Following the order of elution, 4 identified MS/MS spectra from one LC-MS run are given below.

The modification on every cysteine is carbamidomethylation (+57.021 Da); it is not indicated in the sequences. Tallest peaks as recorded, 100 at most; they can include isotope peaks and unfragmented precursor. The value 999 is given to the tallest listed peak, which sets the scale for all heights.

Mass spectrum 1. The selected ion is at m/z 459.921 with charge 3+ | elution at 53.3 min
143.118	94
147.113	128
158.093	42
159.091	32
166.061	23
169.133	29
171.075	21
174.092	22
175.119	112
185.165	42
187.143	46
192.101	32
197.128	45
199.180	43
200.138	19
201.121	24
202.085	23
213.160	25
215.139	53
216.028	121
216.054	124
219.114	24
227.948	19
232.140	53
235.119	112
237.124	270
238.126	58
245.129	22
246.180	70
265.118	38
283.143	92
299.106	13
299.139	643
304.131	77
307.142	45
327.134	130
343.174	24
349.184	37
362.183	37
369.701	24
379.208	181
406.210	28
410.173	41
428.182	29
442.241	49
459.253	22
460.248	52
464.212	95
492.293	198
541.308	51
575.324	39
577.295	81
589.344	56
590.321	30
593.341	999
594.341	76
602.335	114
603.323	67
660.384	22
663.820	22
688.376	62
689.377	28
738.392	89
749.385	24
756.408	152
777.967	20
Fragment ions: y1 +R 175.119 | y3 +SS 349.184 | y4 +D 464.212 | y5 +I 577.295 | b3 +RAD 343.174 | b4 +V 442.241 | b5 +V 541.308 | b6 +F 688.376 | y1-NH3 158.093 | y2-NH3 245.129 | a6 660.384 | p++ 689.377
Suggested sequence: RADVVFIIDSSR
Probability: 90%
Looks chimeric with: YYTLFGR [z=2] - y2 232.140 | b2 327.134 | y3 379.208 | b3 428.182 | y4 492.293 | y5 593.341 | y6 756.408

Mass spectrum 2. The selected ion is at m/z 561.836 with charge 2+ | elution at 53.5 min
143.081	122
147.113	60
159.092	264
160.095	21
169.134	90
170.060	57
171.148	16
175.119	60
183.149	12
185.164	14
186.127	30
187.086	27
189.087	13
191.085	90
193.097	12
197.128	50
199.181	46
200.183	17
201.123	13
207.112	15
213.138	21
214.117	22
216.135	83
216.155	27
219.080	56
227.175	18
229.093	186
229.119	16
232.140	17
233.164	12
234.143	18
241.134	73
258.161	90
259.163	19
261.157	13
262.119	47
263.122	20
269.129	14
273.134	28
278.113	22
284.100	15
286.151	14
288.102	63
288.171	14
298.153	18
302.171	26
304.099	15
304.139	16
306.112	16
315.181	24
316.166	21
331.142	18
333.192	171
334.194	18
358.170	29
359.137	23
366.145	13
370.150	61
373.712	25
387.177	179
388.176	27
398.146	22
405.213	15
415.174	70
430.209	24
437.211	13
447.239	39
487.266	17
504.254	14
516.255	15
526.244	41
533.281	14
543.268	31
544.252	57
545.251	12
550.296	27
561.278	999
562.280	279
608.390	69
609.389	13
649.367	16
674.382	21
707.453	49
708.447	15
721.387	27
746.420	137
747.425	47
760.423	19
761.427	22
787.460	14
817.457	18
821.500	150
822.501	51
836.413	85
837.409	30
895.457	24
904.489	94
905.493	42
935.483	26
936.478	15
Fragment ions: y3 +PVS 302.171 | b6 608.390 | b7 +V 707.453 | b8 +N 821.500 | b6 isotope 609.389 | b8 isotope 822.501
Suggested sequence: RGLPLAVNPVS
Probability: 90%

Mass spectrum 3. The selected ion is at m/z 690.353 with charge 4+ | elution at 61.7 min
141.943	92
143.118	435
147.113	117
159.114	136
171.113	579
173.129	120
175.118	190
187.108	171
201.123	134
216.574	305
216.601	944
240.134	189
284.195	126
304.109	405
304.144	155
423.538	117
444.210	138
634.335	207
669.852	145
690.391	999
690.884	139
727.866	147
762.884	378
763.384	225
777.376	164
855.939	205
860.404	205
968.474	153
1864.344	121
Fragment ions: y1 +R 175.118 | y5 634.335 | y11++ 669.852 | y13++ +AD 762.884 | y15++ +SV 855.939 | b2 +VA 171.113 | b3 +L 284.195 | b7 777.376 | b8-H2O 860.404 | a2 143.118 | int. SV-CO 159.114 | int. LS-CO 173.129 | int. SV 187.108 | int. LS 201.123 | int. LSEN 444.210 | y13++ isotope 763.384
Suggested sequence: VALSENYTVASVADASLNYRPHPQR
Probability: 90%

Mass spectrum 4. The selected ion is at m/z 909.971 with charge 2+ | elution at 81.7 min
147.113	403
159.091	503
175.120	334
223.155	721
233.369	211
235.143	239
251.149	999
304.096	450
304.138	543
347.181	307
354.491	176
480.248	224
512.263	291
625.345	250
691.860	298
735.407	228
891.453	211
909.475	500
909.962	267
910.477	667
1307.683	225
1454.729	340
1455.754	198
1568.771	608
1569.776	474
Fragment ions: y1 +K 147.113 | y4 +DFA 480.248 | y7 +ALA 735.407 | y12 1307.683 | y14 +NF 1568.771 | b2 +HL 251.149 | b4 +NF 512.263 | b5 +L 625.345 | b13 1454.729 | b3-H2O 347.181 | a2 223.155 | y14 isotope 1569.776
Suggested sequence: HLNFLTTEQALADFAK
Probability: 90%

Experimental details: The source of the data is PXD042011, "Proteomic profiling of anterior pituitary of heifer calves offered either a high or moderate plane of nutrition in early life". The sample comes from Bos taurus. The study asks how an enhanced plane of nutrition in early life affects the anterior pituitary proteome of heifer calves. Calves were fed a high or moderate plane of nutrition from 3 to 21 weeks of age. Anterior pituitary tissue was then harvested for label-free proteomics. The sample: material: anterior pituitary; time: 21 weeks of age. Proteolytic enzyme: trypsin. Which instrument and fragmentation? Q Exactive HF and HCD.